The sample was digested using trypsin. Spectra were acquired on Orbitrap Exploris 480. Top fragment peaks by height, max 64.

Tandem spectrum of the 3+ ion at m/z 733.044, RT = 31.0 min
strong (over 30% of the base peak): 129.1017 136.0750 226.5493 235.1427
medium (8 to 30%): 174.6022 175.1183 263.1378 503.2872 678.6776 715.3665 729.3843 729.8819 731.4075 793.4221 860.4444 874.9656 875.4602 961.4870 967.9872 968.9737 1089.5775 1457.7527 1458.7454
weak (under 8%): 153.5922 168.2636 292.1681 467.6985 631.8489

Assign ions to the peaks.
* 136.0750 = imm. Y
* 235.1427 = a2
* 961.4870 = y9
* 729.8819 = y14^2+ M+1
* 1458.7454 = y14 M+1
* 967.9872 = y18^2+
* 860.4444 = y8
* 263.1378 = b2
* 1457.7527 = y14
* 729.3843 = y14^2+
* 793.4221 = y15^2+
* 875.4602 = y16^2+ M+1
* 731.4075 = y7
* 175.1183 = y1
* 503.2872 = y5
* 874.9656 = y16^2+
* 1089.5775 = y10

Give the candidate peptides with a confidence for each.
YVADYKPEAAKTEEVGTVAR (prob. 0.99)